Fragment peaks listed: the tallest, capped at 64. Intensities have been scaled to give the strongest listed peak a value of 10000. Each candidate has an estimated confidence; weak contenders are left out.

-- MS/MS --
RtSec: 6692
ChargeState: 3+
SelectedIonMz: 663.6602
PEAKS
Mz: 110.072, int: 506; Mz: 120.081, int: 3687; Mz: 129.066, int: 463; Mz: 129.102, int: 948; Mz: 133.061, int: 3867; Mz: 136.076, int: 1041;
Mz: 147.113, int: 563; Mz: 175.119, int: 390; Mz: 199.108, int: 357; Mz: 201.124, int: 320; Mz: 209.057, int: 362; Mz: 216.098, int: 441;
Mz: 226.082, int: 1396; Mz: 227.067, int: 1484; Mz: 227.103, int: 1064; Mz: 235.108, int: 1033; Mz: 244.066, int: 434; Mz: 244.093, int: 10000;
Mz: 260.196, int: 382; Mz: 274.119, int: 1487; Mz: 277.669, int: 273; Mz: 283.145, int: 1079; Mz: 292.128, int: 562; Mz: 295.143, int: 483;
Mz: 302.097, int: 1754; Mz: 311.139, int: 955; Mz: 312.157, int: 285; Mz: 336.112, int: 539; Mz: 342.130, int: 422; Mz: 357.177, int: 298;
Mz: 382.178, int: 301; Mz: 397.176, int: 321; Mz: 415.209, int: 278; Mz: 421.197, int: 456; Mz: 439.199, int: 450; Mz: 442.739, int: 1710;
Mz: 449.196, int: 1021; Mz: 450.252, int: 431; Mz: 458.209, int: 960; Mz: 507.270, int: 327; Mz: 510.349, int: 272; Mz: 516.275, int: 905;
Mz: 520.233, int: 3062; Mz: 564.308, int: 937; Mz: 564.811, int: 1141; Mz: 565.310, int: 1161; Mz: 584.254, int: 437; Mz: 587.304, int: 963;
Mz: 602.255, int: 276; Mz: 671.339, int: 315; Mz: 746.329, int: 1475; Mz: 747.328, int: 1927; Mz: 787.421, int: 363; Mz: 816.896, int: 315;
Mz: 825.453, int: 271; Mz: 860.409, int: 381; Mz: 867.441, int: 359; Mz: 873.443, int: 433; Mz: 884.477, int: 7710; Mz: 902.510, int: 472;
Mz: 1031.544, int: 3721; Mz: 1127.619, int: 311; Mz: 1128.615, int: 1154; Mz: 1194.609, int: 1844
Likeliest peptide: DQIGSFFYFPSLHFQR
Posterior probability: 0.99
Alternative assignments: none found
PTMs: none
Bond coverage: 9 of 15
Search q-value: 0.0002
Measured neutral mass: 1987.959 Da
Order taken from the database: D1-Q2, G4-F6, S11-L12, H13-Q15
Annotation: y1 +R 175.119; y4 +HFQ 587.304; y6 +SL 787.421; y7 +P 884.477; y7++ 442.739; y8 +F 1031.544; y8++ 516.275; y9 +Y 1194.609; y10++ +F 671.339; y13++ +GSF 816.896; y14++ +I 873.443; b2 +DQ 244.093; b3 +I 357.177; y7-NH3 867.441; y8-H2O++ 507.270; b2-H2O 226.082; b2-NH3 227.067; b4-NH3 397.176; a2 216.098; int SL 201.124; int SF 235.108; int GSF-H2O 274.119; int FY-CO 283.145; int GSF 292.128; int FF 295.143; int FY 311.139; int SFF 382.178; int GSFF 439.199; int FFY 458.209; H immonium 110.072; F immonium 120.081; Y immonium 136.076

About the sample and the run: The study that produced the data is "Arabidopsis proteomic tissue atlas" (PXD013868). Species of origin: Arabidopsis thaliana. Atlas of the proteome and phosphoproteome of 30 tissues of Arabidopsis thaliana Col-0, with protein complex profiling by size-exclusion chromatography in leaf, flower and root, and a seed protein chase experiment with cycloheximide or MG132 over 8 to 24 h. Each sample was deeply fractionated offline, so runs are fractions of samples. Sample details: strain: Columbia-0; genotype: wild type. Enzyme: trypsin. These are HCD spectra acquired on Q Exactive HF.